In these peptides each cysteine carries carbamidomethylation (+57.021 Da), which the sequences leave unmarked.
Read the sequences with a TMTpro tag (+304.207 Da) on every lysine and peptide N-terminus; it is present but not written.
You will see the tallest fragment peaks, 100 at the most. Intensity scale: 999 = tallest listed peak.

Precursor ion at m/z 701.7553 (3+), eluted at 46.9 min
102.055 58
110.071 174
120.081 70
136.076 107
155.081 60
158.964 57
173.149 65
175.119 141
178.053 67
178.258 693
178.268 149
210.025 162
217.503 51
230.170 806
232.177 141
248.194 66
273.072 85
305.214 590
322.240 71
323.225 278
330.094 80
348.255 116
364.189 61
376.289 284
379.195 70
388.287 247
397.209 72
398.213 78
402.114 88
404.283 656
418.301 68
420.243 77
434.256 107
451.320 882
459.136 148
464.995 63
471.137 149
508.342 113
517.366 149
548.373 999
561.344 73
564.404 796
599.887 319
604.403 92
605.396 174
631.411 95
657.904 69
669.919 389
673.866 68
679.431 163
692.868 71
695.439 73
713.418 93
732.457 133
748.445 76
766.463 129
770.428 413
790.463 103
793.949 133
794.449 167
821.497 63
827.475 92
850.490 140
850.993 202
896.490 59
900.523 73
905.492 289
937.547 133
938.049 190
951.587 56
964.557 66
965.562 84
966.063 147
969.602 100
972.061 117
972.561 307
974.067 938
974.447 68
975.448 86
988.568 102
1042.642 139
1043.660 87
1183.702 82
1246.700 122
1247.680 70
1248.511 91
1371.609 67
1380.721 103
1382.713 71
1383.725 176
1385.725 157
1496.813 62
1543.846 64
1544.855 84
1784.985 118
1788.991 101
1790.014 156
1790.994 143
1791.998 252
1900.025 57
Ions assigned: 102.055 [imm. E], 305.214 [intact tag], 376.289 [a1], 404.283 [b1], 451.320 [y1], 517.366 [b2], 564.404 [y2], 599.887 [y5++], 604.403 [b3], 679.431 [y3], 766.463 [y4], 770.428 [b9++], 790.463 [b5], 793.949 [y9++], 794.449 [y9++ M+1], 850.490 [y10++], 850.993 [y10++ M+1], 905.492 [b6]
Best match: VLSGEDKSN(+0.98)IK
Conf.: almost certain
Not ruled out: none found
Elemental formula: C74[13C]21H162N16[15N]6O29
Monoisotopic mass: 2102.2405 Da
Observed mass: 2102.244 Da
Order not fixed by the main ion series: G4-E5

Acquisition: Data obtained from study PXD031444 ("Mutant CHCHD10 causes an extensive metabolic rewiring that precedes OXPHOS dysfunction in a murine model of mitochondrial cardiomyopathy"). Sampled organism(s): Mus musculus. Protease: trypsin. Setup: Orbitrap Fusion Lumos, HCD.